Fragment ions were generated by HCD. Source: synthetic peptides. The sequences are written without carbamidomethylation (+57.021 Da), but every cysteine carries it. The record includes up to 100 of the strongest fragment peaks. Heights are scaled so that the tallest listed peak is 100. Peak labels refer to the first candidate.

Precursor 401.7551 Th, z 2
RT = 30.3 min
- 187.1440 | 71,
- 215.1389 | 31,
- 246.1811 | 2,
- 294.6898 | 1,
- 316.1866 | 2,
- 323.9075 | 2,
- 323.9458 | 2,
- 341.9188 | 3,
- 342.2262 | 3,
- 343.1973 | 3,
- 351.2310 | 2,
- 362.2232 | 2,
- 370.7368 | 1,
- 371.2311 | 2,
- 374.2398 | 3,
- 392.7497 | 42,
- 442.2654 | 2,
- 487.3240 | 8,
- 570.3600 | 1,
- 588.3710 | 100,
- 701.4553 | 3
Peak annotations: 246.1811 y2+; 374.2398 y3+; 487.3240 y4+; 588.3710 y5+; 294.6898 y5++; 701.4553 y6+; 351.2310 y6++; 215.1389 b2+; 316.1866 b3+; 570.3600 y5-H2O+; 342.2262 y6-H2O++; 187.1440 a2+; 392.7497 precursor-H2O++; 343.1973 TIQ internal; 442.2654 TIQV internal
Best hit: TLTIQVK (prob. 98%)
Modifications: none
Elemental formula: C36H67N9O11
Calculated mass: 801.4960 Da
Share of listed intensity explained: 96%